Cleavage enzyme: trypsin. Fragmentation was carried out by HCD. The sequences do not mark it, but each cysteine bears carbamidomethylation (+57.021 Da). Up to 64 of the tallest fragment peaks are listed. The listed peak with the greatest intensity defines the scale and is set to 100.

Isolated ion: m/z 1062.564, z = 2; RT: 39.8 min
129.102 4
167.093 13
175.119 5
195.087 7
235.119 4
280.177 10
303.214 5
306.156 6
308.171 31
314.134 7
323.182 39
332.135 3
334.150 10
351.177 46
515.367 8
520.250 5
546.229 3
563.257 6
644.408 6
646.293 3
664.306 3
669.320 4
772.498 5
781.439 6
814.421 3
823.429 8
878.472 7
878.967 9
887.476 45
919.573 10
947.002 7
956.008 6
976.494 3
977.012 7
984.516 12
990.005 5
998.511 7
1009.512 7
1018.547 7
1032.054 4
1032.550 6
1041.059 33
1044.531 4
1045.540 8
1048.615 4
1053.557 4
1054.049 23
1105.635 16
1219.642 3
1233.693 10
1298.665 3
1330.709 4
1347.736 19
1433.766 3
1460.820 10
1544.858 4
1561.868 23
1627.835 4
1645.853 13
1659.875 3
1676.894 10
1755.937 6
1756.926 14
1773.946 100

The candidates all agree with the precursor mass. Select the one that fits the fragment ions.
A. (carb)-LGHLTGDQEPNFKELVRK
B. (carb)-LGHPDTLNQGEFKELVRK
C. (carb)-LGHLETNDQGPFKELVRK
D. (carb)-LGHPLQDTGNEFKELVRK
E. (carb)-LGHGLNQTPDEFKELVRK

Which one? B, (carb)-LGHPDTLNQGEFKELVRK. How many b and y ions does each candidate match? 10 for A, 20 for B, 10 for C, 12 for D and 11 for E.

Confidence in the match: 99%
Marked peaks: 129.102 is a1, 167.093 is int GH-CO, 195.087 is int GH, 235.119 is int HP, 303.214 is y2, 314.134 is int PDT, 323.182 is a3, 351.177 is b3, 515.367 is y4, 563.257 is b5, 644.408 is y5, 646.293 is b6-H2O, 664.306 is b6, 669.320 is int PDTLNQ, 772.498 is y6, 781.439 is y13^2, 878.472 is y15-H2O^2, 878.967 is y15-NH3^2, 887.476 is y15^2, 919.573 is y7, 947.002 is y16-H2O^2, 956.008 is y16^2, 984.516 is y17^2, 1048.615 is y8, 1053.557 is parent-H2O^2, 1054.049 is parent-NH3^2, 1105.635 is y9, 1233.693 is y10, 1330.709 is y11-NH3, 1347.736 is y11, 1460.820 is y12, 1561.868 is y13, 1659.875 is y14-NH3, 1676.894 is y14, 1755.937 is y15-H2O, 1756.926 is y15-NH3, 1773.946 is y15